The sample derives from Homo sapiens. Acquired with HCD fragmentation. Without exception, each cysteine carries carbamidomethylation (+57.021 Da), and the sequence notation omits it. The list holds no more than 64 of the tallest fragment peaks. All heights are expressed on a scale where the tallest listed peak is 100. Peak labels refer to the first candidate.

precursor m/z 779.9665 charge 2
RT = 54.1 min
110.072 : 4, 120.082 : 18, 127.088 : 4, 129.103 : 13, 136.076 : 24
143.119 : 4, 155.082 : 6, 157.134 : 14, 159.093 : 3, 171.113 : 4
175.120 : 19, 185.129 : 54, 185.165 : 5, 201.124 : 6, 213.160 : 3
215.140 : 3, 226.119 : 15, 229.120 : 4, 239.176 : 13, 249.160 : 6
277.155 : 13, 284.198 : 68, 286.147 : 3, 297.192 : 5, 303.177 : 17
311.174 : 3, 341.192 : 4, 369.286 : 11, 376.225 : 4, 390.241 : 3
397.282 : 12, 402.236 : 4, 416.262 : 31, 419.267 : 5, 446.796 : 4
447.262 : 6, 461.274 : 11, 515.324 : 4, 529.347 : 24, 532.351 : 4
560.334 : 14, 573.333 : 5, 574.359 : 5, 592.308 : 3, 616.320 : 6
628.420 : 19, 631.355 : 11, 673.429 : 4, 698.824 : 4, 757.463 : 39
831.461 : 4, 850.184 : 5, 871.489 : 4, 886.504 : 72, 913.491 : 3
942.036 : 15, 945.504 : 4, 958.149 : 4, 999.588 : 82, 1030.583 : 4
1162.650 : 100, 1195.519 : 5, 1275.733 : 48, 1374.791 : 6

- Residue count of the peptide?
  13 residues in total.

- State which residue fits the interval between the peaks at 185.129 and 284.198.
  The match is valine (V): gap 99.069, residue mass 99.068.

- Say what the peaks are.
  y1 175.120
y2 303.177
y3 416.262
y4 529.347
y5 628.420
y6 757.463
y7 886.504
y8 999.588
y9 1162.650
y10 1275.733
y11 1374.791
b2 185.129
b3 284.198
b4 397.282
b6 673.429
b9 1030.583
a2 157.134
a4 369.286
internal AV-CO 143.119
internal AV 171.113
internal VL-CO 185.165
internal EV-CO 201.124
internal VL 213.160
internal EV 229.120
internal LY-CO 249.160
internal LY 277.155
internal VLY 376.225
internal LYL 390.241
internal AVLY 447.262
imm. Y 136.076

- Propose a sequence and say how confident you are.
  LAVLYLEEVLLQR
Reliability: secure
Lower-ranked matches: nothing close